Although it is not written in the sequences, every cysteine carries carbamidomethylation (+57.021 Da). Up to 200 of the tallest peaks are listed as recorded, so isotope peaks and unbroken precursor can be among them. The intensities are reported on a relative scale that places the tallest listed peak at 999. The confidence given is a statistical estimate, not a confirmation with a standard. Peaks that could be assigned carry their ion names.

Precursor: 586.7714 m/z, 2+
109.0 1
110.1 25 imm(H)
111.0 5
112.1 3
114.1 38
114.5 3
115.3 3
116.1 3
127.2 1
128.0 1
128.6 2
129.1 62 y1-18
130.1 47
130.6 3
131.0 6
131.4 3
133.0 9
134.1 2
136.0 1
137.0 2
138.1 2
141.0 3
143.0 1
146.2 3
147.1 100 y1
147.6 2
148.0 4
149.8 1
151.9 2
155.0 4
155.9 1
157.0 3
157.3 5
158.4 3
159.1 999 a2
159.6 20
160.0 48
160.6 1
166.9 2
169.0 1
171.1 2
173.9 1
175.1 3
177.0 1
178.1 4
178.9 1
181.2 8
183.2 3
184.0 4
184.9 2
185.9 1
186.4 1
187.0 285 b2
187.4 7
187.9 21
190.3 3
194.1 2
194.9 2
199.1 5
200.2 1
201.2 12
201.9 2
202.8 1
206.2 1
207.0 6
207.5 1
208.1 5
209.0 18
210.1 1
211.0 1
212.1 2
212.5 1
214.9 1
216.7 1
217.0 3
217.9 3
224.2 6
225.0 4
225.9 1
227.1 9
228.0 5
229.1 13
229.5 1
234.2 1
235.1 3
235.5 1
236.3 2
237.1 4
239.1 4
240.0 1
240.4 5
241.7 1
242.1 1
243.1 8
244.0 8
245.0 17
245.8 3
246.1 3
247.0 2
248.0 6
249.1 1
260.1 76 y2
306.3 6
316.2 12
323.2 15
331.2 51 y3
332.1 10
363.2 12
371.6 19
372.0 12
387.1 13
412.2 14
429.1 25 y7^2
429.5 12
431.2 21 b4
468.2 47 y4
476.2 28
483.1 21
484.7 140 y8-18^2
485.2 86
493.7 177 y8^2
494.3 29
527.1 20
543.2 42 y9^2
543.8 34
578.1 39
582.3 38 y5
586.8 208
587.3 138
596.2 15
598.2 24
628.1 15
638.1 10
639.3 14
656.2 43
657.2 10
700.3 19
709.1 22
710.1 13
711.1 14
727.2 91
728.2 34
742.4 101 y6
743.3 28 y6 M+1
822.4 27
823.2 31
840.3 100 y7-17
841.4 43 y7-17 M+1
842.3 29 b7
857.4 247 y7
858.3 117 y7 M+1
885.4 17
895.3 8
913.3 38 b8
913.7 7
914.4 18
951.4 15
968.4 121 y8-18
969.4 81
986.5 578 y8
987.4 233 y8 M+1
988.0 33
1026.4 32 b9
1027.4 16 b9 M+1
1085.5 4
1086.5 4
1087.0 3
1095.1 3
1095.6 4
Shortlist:
1. SVEDCNHALK, firm
Modified residues: only the fixed ones
Theoretical neutral mass: 1171.5292 Da
Precursor error: -0.8 ppm
Cleavages seen: 9 of 9
From protein: Inactive TPR repeat-containing thioredoxin TTL3 (TTL3, Q9SIN1)
Position in protein: 511-520
Protein's organism: Arabidopsis thaliana
Neutral mass: 1171.528 Da
Order not fixed by the main ion series: none

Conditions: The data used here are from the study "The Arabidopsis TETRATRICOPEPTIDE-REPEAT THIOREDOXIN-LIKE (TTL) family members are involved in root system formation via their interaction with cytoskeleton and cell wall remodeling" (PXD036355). Sample species: Arabidopsis thaliana. Recorded for this sample: material: seedlings (2-week-old); extract: anti-GFP immunoprecipitate. Digestion protease: trypsin. Spectra from Orbitrap Fusion. Expect fragment mass errors of up to 0.5 m/z.